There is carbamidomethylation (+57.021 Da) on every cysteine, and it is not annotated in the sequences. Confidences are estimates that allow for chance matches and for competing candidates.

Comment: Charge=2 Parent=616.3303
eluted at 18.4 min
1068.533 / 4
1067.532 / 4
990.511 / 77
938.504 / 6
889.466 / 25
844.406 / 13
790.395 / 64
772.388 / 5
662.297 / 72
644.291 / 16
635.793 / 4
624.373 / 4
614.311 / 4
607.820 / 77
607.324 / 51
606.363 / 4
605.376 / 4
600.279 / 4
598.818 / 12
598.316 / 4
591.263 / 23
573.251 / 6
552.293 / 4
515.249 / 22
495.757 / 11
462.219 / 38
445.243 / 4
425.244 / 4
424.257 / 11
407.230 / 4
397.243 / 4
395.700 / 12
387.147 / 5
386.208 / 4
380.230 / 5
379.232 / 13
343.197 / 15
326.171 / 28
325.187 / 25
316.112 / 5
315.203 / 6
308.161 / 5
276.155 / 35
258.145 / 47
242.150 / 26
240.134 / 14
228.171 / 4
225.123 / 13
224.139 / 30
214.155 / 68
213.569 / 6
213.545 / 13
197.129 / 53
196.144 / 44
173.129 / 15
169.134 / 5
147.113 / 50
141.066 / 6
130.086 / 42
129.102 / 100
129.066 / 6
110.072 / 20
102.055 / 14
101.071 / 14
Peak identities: 147.113 y1 +K | 276.155 y2 +E | 462.219 y4 +GE | 591.263 y5 +E | 662.297 y6 +A | 790.395 y7 +K | 395.700 y7++ | 889.466 y8 +V | 990.511 y9 +T | 495.757 y9++ | 242.150 b2 +QL | 343.197 b3 +T | 129.102 y1-H2O | 130.086 y1-NH3 | 258.145 y2-H2O | 573.251 y5-H2O | 644.291 y6-H2O | 772.388 y7-H2O | 224.139 b2-H2O | 225.123 b2-NH3 | 325.187 b3-H2O | 326.171 b3-NH3 | 424.257 b4-H2O | 425.244 b4-NH3 | 624.373 b6-NH3 | 1067.532 b10-H2O | 101.071 a1 | 214.155 a2 | 315.203 a3 | 607.324 parent-H2O++ | 607.820 parent-NH3++ | 228.171 int. VK | 316.112 int. EGE | 387.147 int. AEGE | 102.055 imm E | 1068.533 b10-H2O iso1
Interpretation: QLTVKAEGEEK - almost certain
Mods: none
Explained intensity: 77%
Bonds covered: 8 of 10
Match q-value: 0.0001
Source protein: Uncharacterized protein (DPMN_108715, A0A9D4K9F4)
Location: 920-930
Taxon: Dreissena polymorpha
Order not shown by the fragments: Q1-L2, G8-E9

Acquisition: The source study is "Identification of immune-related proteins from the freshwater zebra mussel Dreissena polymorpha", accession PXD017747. The sample was taken from Dreissena polymorpha. The peptides result from digestion with trypsin. Data acquired on Q Exactive HF.